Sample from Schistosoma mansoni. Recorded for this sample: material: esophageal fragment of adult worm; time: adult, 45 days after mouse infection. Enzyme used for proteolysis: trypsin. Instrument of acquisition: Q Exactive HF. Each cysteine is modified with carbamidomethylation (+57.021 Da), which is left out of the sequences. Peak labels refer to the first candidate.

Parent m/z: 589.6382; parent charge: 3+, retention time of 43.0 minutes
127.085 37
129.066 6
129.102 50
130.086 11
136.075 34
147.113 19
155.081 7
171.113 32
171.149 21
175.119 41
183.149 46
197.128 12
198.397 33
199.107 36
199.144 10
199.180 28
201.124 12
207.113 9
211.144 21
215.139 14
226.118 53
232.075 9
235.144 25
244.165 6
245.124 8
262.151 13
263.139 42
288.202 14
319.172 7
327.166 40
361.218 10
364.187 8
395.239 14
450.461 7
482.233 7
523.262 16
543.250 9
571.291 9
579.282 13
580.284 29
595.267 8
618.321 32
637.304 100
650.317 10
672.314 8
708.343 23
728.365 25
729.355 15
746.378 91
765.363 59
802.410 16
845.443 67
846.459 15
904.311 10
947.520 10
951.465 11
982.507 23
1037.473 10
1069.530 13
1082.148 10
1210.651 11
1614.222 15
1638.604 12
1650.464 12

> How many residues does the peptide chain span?
16 residues in total.

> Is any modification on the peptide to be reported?
No.

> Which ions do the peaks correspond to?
{"171.113": "a2", "175.119": "y1", "199.107": "b2", "245.124": "y2-17", "262.151": "y2", "361.218": "y3", "618.321": "y5", "728.365": "y13(2+)", "729.355": "y6-17", "746.378": "y6", "845.443": "y7", "982.507": "y8", "1069.530": "y9"}

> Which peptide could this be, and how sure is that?
TPILDASSHVQQEVSR (99%)
Further peaks fit a co-eluting peptide: FSSCGGGGGSFGAGGGFGSR (3+), giving y3 319.172, y5 523.262, y6 580.284, y7 637.304, y8 708.343, y9 765.363